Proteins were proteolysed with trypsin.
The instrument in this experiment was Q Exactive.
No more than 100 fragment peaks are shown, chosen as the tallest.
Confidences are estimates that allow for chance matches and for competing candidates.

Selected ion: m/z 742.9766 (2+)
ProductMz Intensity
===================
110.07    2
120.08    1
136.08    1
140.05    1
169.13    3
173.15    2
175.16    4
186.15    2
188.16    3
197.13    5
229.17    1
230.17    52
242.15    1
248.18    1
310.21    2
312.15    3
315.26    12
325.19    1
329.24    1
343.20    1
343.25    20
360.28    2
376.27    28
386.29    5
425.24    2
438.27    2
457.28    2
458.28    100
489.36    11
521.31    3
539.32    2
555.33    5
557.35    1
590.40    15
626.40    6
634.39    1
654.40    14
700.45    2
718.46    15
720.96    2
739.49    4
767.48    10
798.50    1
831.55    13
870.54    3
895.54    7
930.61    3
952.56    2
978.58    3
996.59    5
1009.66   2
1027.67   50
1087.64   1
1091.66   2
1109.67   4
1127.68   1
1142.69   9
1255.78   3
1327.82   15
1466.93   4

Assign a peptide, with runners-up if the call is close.
* [TMT6plex]-LDPVIQTIK[TMT6plex] | secure, 99%

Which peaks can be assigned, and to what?
* 169.13 = internal PV-CO
* 197.13 = internal PV
* 230.17 = whole tag
* 242.15 = internal IQ
* 310.21 = internal PVI
* 312.15 = internal DPV
* 315.26 = a1
* 325.19 = internal IQT-H2O
* 343.20 = internal IQT
* 343.25 = b1
* 376.27 = y1
* 425.24 = internal DPVI
* 438.27 = internal PVIQ
* 458.28 = b2
* 489.36 = y2
* 539.32 = internal PVIQT
* 555.33 = b3
* 590.40 = y3
* 626.40 = a4
* 654.40 = b4
* 700.45 = y4-H2O
* 718.46 = y4
* 739.49 = a5
* 767.48 = b5
* 831.55 = y5
* 895.54 = b6
* 930.61 = y6
* 978.58 = b7-H2O
* 996.59 = b7
* 1009.66 = y7-H2O
* 1027.67 = y7
* 1091.66 = b8-H2O
* 1109.67 = b8
* 1142.69 = y8

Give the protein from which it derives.
VWFA domain-containing protein (NEMVEDRAFT_v1g86595, A7RM80), residues 173 to 181.

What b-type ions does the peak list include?
b1, b2, b3, b4, b5, b6, b7 and b8.

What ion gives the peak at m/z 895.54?
The peak at m/z 895.54 belongs to b6, i.e. the first 6 residues (LDPVIQ), charge 1+.

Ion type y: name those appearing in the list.
y1, y2, y3, y4, y5, y6, y7 and y8.